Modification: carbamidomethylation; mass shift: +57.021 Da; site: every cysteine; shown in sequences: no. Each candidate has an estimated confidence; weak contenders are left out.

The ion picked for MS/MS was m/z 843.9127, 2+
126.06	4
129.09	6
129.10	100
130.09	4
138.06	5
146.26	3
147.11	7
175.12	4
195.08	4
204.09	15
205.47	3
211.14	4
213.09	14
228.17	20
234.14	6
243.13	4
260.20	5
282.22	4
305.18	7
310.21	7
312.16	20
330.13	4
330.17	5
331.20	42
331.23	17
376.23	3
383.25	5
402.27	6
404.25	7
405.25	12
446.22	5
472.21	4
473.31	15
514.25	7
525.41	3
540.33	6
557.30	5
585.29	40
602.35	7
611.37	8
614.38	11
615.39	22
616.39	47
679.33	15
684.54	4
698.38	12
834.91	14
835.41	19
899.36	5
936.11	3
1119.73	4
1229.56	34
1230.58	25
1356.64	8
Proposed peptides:
#1 ETVKPELNSNEDPSK (0.90)
Modifications: none; Monoisotopic mass: 1685.8108 Da; Intensity explained: 44%; Bonds covered: 6 of 14; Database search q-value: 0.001; Source protein: Calcyclin-binding protein (TRIADDRAFT_30752, B3S8C7); Measured neutral mass: 1685.811 Da; Order not shown by the fragments: E1-V3, P5-E11
What each peak is:
y(1)+ 147.11
y(2)+ 234.14
y(3)+ 331.20
y(4)+ 446.22
y(11)+ 1229.56
y(12)++ 679.33
b(3)+ 330.17
b(12)+ 1356.64
y(1)-H2O+ 129.10
y(1)-NH3+ 130.09
b(2)-H2O+ 213.09
b(3)-H2O+ 312.16
prec-H2O++ 834.91
prec-H2O++ M+1 835.41

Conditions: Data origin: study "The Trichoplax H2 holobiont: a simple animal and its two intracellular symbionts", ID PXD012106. The sample comes from Trichoplax sp. H2. Conditions of this sample: material: whole animals. Proteolytic enzyme: trypsin. Precursors were fragmented using HCD; instrument: Q Exactive.